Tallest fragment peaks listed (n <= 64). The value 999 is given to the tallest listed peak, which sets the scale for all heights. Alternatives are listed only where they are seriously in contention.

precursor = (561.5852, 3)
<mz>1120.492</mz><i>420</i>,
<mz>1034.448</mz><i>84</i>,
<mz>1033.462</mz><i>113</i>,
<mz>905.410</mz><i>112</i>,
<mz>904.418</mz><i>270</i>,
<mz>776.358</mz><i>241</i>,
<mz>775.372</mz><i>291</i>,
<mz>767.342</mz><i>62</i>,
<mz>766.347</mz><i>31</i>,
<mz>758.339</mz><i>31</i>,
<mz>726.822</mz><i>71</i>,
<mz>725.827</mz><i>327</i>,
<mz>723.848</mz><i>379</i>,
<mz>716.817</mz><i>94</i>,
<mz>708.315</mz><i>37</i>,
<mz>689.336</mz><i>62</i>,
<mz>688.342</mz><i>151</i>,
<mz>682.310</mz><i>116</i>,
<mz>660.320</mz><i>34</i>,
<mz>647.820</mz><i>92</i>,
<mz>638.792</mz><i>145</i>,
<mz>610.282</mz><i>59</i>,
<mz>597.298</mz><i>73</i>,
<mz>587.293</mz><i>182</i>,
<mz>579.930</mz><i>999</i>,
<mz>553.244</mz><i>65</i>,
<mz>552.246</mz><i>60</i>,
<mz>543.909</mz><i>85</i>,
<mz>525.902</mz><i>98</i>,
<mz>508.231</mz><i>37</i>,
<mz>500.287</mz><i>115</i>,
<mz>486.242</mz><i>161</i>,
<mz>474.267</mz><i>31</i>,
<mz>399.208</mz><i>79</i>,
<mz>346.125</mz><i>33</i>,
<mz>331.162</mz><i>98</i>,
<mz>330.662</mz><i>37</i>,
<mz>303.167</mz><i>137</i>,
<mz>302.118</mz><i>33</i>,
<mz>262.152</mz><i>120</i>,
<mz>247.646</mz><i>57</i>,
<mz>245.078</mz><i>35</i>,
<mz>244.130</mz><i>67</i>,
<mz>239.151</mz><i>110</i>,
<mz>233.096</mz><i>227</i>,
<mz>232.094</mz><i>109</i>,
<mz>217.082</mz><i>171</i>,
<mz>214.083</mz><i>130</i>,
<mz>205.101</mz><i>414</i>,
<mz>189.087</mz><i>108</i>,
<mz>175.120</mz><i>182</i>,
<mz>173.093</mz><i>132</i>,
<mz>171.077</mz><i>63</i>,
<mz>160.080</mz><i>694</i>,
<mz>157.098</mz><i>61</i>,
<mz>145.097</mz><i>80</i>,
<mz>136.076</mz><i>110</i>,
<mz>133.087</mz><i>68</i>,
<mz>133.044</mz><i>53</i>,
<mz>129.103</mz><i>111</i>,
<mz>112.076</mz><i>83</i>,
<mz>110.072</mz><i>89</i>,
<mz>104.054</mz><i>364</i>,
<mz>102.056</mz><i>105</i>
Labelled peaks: 175.12 -> y1, 262.15 -> y2, 399.21 -> y3, 486.24 -> y4, 587.29 -> y5, 688.34 -> y6, 775.37 -> y7, 904.42 -> y8, 1033.46 -> y9, 1120.49 -> y10, 610.28 -> y11^2+, 638.79 -> y12^2+, 682.31 -> y13^2+, 725.83 -> y14^2+, 776.36 -> y15^2+, 233.10 -> b2, 758.34 -> y7-17, 508.23 -> y9-18^2+, 716.82 -> y14-18^2+, 767.34 -> y15-18^2+, 302.12 -> b3-18, 205.10 -> a2, 129.10 -> internal-GV-28, 157.10 -> internal-GV, 171.08 -> internal-TS-18, 189.09 -> internal-TS, 214.08 -> internal-SSG-18, 217.08 -> internal-SE, 232.09 -> internal-SSG, 244.13 -> internal-SGV, 331.16 -> internal-SSGV, 346.13 -> internal-SEE, 102.06 -> immonium E, 104.05 -> immonium M, 110.07 -> immonium H
Leading candidate: MTSSGVSEESTTSHSR - confident, 99%
PTMs: none
Molecular formula: C64H107N21O30S
Theoretical neutral mass: 1681.7213 Da
Explained intensity: 57%
From protein: Mucin-12 (MUC12, Q9UKN1)
Order taken from the database: none

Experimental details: The sample was obtained from Homo sapiens. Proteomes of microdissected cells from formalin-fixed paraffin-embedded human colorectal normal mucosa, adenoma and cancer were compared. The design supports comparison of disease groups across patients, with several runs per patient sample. Experimental condition: material: colorectal tissue, microdissected cells (FFPE); clinical group: cancer. Acquired with HCD fragmentation.